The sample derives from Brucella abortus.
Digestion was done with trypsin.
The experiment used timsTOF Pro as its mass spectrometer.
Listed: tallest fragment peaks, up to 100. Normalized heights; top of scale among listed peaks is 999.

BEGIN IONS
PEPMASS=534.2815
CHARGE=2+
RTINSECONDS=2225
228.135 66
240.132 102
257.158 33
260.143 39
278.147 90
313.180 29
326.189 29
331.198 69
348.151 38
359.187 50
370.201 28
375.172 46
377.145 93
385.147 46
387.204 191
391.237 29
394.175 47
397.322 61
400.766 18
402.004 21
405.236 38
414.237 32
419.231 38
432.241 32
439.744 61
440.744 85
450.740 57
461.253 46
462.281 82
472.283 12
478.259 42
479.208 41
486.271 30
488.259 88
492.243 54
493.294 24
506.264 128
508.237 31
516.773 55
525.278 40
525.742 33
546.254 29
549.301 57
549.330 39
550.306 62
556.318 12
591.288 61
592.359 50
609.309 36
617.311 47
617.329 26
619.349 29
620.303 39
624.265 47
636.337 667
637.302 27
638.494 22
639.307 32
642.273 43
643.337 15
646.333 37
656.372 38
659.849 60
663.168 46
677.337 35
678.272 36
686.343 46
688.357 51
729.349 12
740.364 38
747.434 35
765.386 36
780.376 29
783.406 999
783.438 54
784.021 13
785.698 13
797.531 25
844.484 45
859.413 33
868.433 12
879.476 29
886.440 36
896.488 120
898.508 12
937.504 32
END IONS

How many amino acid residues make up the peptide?
10 residues.

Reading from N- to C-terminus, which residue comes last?
Lysine, i.e. K.

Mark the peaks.
391.237 is y3 +IMK, 462.281 is y4 +A, 549.301 is y5 +S, 636.337 is y6 +S, 783.406 is y7 +F, 896.488 is y8 +L, 260.143 is y2-H2O, 765.386 is y7-H2O, 439.744 is y8-H2O(2+), 257.158 is a3, 525.278 is precursor-H2O(2+), 228.135 is int(NL)

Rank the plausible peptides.
GNLFSSAIMK
Match probability: 99%

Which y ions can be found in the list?
y3, y4, y5, y6, y7 and y8.

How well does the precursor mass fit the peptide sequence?
The error is +0.3 ppm relative to the theoretical m/z of 534.2813.

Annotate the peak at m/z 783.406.
You are looking at y7 at m/z 783.406, which corresponds to the last 7 residues (FSSAIMK), charge 1+.